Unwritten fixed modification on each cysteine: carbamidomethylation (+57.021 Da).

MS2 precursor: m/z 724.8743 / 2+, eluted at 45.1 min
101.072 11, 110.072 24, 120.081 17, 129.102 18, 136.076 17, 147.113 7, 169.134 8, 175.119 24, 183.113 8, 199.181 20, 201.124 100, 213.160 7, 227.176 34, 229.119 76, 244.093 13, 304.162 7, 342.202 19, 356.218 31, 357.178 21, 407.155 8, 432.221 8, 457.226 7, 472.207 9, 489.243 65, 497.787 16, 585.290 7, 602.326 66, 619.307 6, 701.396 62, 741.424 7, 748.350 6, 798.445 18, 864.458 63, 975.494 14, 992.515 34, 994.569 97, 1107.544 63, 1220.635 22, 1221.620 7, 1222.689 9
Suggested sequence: DILDQYVIGQER
Conf.: 99%
Mods: none
Monoisotopic mass: 1447.7307 Da
Precursor mass error: +2.3 ppm
Matched intensity: 73%
Backbone bonds with an ion: 10 of 11
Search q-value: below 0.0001
Order not fixed by the main ion series: D1-I2
Marked peaks:
- 175.119: y1
- 304.162: y2
- 432.221: y3
- 489.243: y4
- 602.326: y5
- 701.396: y6
- 864.458: y7
- 992.515: y8
- 1107.544: y9
- 1220.635: y10
- 229.119: b2
- 342.202: b3
- 457.226: b4
- 585.290: b5
- 748.350: b6
- 975.494: y8-NH3
- 201.124: a2
- 199.181: int(IL-CO)
- 213.160: int(VI)
- 227.176: int(IL)
- 244.093: int(DQ)
- 357.178: int(LDQ)
- 407.155: int(DQY)
- 101.072: Q immonium
- 136.076: Y immonium

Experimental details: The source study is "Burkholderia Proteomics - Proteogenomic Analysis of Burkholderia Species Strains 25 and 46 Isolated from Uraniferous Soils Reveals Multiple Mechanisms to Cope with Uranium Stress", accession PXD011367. The sample is from Burkholderia sp. H5.7(2011). Conditions of this sample: strain: SRS-46; genome: SAMN08567954; material: cells; treatment: untreated (no uranium); dose: 0 µM uranium; time: 1 day; medium: 4 M medium with 0.04% yeast extract. The sample was digested using trypsin. Acquisition was done on Q Exactive.